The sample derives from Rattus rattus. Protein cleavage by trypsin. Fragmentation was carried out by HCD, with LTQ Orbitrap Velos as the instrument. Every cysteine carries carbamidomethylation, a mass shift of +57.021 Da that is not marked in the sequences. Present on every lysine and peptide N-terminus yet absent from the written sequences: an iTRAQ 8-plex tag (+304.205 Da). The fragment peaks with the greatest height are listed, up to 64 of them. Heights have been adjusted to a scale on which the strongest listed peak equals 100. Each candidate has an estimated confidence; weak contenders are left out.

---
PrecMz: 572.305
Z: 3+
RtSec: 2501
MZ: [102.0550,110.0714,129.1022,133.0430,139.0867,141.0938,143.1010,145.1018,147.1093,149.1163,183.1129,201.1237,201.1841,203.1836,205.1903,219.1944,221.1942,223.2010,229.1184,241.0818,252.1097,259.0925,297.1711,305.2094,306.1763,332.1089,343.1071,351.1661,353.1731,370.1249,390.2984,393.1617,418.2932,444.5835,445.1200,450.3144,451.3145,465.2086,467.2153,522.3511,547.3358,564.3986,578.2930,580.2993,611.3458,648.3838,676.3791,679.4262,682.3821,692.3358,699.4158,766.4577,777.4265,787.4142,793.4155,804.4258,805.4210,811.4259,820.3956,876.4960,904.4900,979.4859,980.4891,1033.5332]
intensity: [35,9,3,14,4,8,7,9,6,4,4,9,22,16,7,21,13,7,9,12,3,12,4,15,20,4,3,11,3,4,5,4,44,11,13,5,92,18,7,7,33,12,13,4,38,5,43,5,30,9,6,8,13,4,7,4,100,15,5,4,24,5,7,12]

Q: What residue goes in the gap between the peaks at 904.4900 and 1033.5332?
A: Delta = 129.0432; match: glutamate (E) (residue mass 129.0426).

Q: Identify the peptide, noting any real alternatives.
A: {"IEEEVEACK": "90%"}

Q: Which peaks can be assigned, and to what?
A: {"imm. E": 102.0550, "imm. C(cam)": 133.0430, "int. EV-CO": 201.1237, "int. EV": 229.1184, "int. EE-H2O": 241.0818, "int. EE": 259.0925, "intact tag": 305.2094, "y2^2": 306.1763, "a1": 390.2984, "b1": 418.2932, "y1": 451.3145, "b2": 547.3358, "y2": 611.3458, "a3": 648.3838, "b3": 676.3791, "y3": 682.3821, "a4": 777.4265, "b4-H2O": 787.4142, "y4-H2O": 793.4155, "b4": 805.4210, "y4": 811.4259, "a5": 876.4960, "b5": 904.4900, "b6": 1033.5332}

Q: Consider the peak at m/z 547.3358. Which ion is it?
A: m/z 547.3358 is due to b2, that is, the first 2 residues (IE), charge 1+.

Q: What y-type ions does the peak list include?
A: y1, y2, y3 and y4.